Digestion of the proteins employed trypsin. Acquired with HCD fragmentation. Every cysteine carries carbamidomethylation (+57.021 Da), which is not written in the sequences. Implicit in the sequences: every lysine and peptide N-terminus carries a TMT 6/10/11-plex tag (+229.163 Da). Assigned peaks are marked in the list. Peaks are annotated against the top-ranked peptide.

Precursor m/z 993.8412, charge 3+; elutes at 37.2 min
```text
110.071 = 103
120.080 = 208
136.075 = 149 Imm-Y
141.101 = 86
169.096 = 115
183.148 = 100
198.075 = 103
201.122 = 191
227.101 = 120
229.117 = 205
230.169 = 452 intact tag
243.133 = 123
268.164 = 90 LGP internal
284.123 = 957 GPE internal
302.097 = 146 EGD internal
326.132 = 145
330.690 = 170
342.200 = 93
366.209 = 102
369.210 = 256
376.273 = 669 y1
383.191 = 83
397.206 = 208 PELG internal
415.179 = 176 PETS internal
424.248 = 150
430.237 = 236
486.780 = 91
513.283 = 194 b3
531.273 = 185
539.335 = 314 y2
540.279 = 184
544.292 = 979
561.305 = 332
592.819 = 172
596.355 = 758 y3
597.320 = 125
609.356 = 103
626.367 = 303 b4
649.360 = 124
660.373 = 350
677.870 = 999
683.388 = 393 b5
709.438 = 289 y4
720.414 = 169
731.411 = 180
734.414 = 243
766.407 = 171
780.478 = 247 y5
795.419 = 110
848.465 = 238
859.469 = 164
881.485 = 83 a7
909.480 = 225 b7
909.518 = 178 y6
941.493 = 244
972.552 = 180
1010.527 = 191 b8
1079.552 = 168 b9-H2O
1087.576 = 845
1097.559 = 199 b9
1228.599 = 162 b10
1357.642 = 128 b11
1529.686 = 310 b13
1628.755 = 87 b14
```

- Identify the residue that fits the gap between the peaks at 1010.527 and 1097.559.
  The two peaks differ by 87.032; this matches serine (S), residue mass 87.032.

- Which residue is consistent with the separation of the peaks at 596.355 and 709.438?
  Difference 113.083, in line with leucine or isoleucine (L/I) (residue mass 113.084).

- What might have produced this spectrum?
    GPELGPETSMEGDVLDTLEALGYK (0.99)

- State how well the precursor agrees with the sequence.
  From the calculated m/z, 993.8473, an error of -6.1 ppm follows.

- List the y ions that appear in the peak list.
  y1, y2, y3, y4, y5 and y6.

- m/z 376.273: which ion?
  mz=376.273; ion=y1; description=the last residue (K), charge 1+

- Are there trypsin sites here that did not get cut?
  Missed cleavages: none.